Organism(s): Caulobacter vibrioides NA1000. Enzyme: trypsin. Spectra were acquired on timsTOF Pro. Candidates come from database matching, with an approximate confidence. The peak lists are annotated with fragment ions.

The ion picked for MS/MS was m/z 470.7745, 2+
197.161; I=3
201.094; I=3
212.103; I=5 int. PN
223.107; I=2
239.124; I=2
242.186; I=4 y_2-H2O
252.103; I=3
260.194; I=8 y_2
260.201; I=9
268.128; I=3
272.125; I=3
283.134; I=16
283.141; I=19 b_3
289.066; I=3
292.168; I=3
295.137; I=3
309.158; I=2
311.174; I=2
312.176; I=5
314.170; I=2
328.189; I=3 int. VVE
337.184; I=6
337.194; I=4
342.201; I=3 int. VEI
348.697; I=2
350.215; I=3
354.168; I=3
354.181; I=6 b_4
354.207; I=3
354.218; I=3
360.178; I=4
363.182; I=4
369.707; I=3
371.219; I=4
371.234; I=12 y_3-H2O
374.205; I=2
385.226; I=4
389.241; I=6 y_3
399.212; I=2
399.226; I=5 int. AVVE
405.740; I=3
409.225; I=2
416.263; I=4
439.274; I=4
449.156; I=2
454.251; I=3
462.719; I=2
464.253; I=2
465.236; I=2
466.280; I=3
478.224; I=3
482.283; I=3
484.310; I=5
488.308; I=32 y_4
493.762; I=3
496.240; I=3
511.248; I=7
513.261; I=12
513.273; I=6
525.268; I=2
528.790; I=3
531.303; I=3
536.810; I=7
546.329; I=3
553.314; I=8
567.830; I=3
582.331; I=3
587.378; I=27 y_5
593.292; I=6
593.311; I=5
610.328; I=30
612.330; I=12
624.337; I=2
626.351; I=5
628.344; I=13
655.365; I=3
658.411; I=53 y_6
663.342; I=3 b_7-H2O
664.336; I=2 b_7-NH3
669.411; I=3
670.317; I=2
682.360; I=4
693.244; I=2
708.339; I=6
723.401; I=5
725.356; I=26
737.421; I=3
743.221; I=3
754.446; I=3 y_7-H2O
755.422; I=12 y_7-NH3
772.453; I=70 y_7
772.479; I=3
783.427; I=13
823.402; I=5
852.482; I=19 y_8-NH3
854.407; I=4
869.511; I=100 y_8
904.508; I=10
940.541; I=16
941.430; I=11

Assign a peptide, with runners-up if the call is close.
APNAVVEIK, confident, 99%

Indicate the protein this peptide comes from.
2-dehydro-3-deoxyphosphooctonate aldolase (kdsA, B8H5A9), residues 8 to 16.

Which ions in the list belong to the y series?
y2, y3, y4, y5, y6, y7 and y8.

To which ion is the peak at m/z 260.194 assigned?
The annotation at m/z 260.194 is y_2, which stands for the last 2 residues (IK), charge 1+.

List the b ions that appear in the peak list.
b3 and b4.